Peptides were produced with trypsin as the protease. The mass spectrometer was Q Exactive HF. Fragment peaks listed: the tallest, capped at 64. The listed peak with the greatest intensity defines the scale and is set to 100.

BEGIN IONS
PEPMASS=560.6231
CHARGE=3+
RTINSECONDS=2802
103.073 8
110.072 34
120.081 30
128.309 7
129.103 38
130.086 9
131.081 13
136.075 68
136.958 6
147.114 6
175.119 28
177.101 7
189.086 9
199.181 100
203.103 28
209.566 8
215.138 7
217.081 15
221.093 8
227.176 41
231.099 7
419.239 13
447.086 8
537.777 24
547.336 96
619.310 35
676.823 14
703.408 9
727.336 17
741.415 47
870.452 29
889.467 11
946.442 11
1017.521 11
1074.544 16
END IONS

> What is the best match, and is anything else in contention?
ILTDYGFEGHPFRK
How sure: 99%

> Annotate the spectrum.
  147.114 y1
  547.336 y4
  741.415 y6
  870.452 y7
  1017.521 y8
  1074.544 y9
  537.777 y9^2
  619.310 y10^2
  676.823 y11^2
  727.336 y12^2
  227.176 b2
  129.103 y1-H2O
  130.086 y1-NH3
  199.181 a2
  189.086 TD-CO internal
  215.138 LT internal
  217.081 TD internal
  221.093 YG internal
  110.072 imm. H
  120.081 imm. F
  136.075 imm. Y